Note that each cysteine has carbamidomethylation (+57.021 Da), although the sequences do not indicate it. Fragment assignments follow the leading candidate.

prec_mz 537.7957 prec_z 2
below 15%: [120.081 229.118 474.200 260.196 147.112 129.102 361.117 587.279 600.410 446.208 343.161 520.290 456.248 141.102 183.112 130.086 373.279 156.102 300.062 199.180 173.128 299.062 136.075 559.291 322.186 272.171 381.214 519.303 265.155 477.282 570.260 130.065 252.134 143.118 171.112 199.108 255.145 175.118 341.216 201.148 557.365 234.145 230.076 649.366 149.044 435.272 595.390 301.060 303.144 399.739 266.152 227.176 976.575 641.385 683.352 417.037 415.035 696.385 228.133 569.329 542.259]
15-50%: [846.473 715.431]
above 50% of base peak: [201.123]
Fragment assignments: y1 147.112 | y2 260.196 | y3 373.279 | y5 600.410 | y6 715.431 | y7 846.473 | b2 229.118 | y1-H2O 129.102 | y1-NH3 130.086 | a2 201.123 | int. LI-CO 199.180 | int. LI 227.176 | int. NL 228.133 | int. DN 230.076 | int. NLI 341.216 | int. DNL 343.161 | int. MDN 361.117 | int. IMDN 474.200
Shortlist: {"DIMDNLILK": "confident, 99%"}
Intensity explained: 67%
Bonds covered: 6 of 8
Measured neutral mass: 1073.577 Da

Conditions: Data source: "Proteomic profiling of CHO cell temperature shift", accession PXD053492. Taxon: Cricetulus griseus. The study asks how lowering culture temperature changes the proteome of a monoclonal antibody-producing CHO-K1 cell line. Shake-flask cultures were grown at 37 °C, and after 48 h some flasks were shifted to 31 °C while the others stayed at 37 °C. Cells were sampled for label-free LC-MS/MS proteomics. The sample: strain: CHO-K1 (monoclonal antibody producing); material: cells; medium: SFM-II; treatment: temperature shift to 31 °C. Enzymatic digestion was performed using trypsin. The instrument was Orbitrap Eclipse, and the fragmentation method was HCD.